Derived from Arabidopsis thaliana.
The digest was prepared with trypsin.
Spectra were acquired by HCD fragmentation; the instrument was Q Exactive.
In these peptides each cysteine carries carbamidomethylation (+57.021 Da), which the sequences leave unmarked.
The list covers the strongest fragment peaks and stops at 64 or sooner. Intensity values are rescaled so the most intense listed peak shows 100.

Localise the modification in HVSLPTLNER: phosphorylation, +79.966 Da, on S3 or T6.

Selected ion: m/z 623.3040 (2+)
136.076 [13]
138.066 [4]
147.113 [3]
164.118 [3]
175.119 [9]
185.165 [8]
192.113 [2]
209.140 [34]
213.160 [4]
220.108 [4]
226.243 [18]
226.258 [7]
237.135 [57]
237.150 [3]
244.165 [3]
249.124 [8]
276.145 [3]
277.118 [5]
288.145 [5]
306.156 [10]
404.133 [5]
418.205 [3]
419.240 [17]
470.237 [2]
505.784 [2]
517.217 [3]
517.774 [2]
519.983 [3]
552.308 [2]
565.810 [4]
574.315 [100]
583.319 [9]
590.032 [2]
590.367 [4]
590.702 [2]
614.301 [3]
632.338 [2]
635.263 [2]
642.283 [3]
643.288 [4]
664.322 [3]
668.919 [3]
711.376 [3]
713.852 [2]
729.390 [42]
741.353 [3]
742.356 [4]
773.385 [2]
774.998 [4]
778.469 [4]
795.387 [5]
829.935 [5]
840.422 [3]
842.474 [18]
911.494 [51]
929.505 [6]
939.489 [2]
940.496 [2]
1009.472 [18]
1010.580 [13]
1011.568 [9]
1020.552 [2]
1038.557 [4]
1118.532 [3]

The position is S3, as in HVS[+79.9663]LPTLNER. When tested against b3 at 404.133, y6 at 729.390 and y7 at 842.474, the placement at S3 holds and the placement at T6 does not.

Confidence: 99%
Annotated peaks:
y1: 175.119
a2: 209.140
b2: 237.135
b3-H3PO4: 306.156
b3: 404.133
y3: 418.205
b4-H3PO4: 419.240
y9-H3PO4^2: 505.784
b4: 517.217
precursor-H3PO4^2: 574.315
precursor-H2O^2: 614.301
y5: 632.338
y6-H2O: 711.376
y6: 729.390
y7: 842.474
y8-H3PO4: 911.494
y8: 1009.472